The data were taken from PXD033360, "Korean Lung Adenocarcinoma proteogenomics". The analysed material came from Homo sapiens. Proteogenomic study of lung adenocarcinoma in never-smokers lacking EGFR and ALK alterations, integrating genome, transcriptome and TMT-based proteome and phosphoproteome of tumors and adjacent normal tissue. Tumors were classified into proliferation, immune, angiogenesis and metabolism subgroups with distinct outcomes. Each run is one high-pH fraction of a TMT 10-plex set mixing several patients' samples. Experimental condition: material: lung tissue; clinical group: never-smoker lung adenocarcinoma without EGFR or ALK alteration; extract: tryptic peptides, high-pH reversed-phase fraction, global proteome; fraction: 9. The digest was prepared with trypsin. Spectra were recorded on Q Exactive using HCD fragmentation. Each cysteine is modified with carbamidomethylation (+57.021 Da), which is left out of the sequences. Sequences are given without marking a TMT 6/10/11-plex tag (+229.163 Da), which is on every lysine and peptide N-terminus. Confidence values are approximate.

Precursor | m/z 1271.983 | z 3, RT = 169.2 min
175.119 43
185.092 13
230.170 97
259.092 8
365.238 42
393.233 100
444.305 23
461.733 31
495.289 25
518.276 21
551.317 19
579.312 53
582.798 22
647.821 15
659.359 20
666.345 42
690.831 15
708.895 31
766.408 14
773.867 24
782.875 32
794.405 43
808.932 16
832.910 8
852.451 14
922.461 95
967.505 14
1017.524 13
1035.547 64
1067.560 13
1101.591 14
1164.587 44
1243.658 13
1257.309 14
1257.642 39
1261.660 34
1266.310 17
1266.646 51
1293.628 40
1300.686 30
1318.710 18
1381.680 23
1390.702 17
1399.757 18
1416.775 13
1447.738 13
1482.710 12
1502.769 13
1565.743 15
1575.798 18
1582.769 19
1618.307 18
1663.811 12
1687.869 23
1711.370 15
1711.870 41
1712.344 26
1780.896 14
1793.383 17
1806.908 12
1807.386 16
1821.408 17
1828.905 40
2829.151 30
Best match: YWSQQIEESTTVVTTQSAEVGAAETTLTELRR (firm)
Matched intensity: 67% | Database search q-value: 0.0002 | Protein match: Keratin, type I cytoskeletal 18 (KRT18, P05783)
Annotated peaks:
175.119 43 y1
185.092 13 n/a
230.170 97 cleaved tag
259.092 8 EE internal
365.238 42 a1
393.233 100 b1
444.305 23 y3
461.733 31 n/a
495.289 25 y8++
518.276 21 n/a
551.317 19 a2
579.312 53 b2
582.798 22 n/a
647.821 15 n/a
659.359 20 y12++
666.345 42 b3
690.831 15 n/a
708.895 31 y13++
766.408 14 a4
773.867 24 n/a
782.875 32 n/a
794.405 43 b4
808.932 16 y15++
832.910 8 n/a
852.451 14 y16++
922.461 95 b5
967.505 14 n/a
1017.524 13 y19++
1035.547 64 b6
1067.560 13 n/a
1101.591 14 y9-NH3
1164.587 44 b7
1243.658 13 y11-NH3
1257.309 14 n/a
1257.642 39 n/a
1261.660 34 n/a
1266.310 17 prec-NH3+++
1266.646 51 prec-NH3+++ iso1
1293.628 40 b8
1300.686 30 y12-NH3
1318.710 18 n/a
1381.680 23 y26-NH3++
1390.702 17 n/a
1399.757 18 y13-NH3
1416.775 13 y13
1447.738 13 n/a
1482.710 12 n/a
1502.769 13 n/a
1565.743 15 b11-NH3
1575.798 18 n/a
1582.769 19 b11
1618.307 18 y30++
1663.811 12 b12-H2O
1687.869 23 n/a
1711.370 15 y31++
1711.870 41 y31++ iso1
1712.344 26 n/a
1780.896 14 b13
1793.383 17 n/a
1806.908 12 n/a
1807.386 16 n/a
1821.408 17 n/a
1828.905 40 n/a
2829.151 30 n/a